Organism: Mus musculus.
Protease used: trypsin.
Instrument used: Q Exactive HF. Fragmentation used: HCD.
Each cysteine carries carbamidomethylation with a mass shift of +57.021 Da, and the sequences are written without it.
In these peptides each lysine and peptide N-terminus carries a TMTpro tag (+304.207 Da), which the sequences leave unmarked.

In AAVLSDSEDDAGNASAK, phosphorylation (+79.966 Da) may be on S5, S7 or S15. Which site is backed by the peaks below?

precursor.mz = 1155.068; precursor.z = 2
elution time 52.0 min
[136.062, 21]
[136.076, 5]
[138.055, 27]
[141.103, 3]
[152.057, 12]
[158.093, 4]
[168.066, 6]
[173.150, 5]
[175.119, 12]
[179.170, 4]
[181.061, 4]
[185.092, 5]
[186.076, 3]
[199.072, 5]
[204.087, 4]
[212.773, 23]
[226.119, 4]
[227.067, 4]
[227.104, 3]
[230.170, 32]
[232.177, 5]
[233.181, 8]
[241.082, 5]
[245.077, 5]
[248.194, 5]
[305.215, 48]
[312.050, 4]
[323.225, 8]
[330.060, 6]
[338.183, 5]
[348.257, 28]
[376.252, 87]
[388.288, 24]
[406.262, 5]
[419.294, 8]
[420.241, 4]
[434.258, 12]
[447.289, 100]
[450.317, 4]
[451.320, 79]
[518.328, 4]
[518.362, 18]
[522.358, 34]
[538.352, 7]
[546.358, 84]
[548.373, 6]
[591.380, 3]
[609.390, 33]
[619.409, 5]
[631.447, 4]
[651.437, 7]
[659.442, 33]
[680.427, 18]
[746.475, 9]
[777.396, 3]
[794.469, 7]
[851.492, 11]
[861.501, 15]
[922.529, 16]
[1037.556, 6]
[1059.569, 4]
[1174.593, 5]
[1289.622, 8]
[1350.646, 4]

It sits on S7: AAVLSDS[Phospho]EDDAGNASAK. The signal assigned to b5+ at 746.475 and b6+ at 861.501 is compatible with S7 and not with S5. ion(s): y3+ at 609.390, y4+ at 680.427 and y7+ at 922.529 | fits: S7 | does not fit: S15.

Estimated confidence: 0.99
Fragment annotation: 227.07 [ED-H2O internal], 245.08 [ED internal], 305.22 [cleaved tag], 348.26 [a1+], 376.25 [b1+], 419.29 [a2+], 447.29 [b2+], 451.32 [y1+], 518.36 [a3+], 522.36 [y2+], 546.36 [b3+], 591.38 [y3-H2O+], 609.39 [y3+], 631.45 [a4+], 659.44 [b4+], 680.43 [y4+], 746.48 [b5+], 794.47 [y5+], 851.49 [y6+], 861.50 [b6+], 922.53 [y7+], 1037.56 [y8+], 1059.57 [b8-H3PO4+], 1174.59 [b9-H3PO4+], 1289.62 [b10-H3PO4+], 1350.65 [y11-H3PO4+]